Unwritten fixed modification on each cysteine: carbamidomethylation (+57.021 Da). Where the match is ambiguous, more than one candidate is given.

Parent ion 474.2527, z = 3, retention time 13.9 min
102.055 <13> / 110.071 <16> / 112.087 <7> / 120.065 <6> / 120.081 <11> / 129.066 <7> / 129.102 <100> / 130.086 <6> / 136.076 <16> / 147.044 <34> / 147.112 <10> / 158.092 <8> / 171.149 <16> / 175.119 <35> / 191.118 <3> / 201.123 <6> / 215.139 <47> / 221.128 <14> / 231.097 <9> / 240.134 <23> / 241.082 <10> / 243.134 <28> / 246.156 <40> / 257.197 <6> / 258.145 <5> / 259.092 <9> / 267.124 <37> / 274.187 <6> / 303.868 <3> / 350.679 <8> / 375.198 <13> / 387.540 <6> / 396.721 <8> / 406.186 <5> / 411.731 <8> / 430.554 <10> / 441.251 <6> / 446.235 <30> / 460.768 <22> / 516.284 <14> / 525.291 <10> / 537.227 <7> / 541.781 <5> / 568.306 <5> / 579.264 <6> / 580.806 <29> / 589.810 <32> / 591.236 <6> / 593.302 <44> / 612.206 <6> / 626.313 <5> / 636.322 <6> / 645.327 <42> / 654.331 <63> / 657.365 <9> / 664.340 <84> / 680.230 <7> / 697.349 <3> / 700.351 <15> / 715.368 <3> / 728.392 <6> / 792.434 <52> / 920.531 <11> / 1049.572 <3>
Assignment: IEEEKKAFAEAR
Conf.: 0.99
Modifications: none
Formula: C62H101N17O21
Calculated monoisotopic mass: 1419.7358 Da
Precursor mass error: +0.3 ppm
Backbone bonds with an ion: 11 of 11
Order taken from the database: none
Peak identities: [(175.119, "y(1)"), (246.156, "y(2)"), (375.198, "y(3)"), (446.235, "y(4)"), (593.302, "y(5)"), (664.340, "y(6)"), (792.434, "y(7)"), (396.721, "y(7)(2+)"), (920.531, "y(8)"), (460.768, "y(8)(2+)"), (1049.572, "y(9)"), (525.291, "y(9)(2+)"), (589.810, "y(10)(2+)"), (654.331, "y(11)(2+)"), (243.134, "b(2)"), (158.092, "y(1)-NH3"), (516.284, "y(9)-H2O(2+)"), (580.806, "y(10)-H2O(2+)"), (645.327, "y(11)-H2O(2+)"), (215.139, "a(2)"), (231.097, "int(EE-CO)"), (240.134, "int(EK-H2O)"), (241.082, "int(EE-H2O)"), (257.197, "int(KK)"), (258.145, "int(EK)"), (259.092, "int(EE)"), (102.055, "imm E"), (112.087, "imm R-NH3"), (120.081, "imm F")]

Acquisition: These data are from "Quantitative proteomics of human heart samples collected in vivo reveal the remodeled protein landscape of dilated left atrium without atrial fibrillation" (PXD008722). The sample analysed here came from Homo sapiens. The sample: material: right atrium biopsy; clinical group: mitral valve regurgitation; fraction: 12. Peptides were produced with trypsin as the protease. Which instrument and fragmentation? Q Exactive and HCD.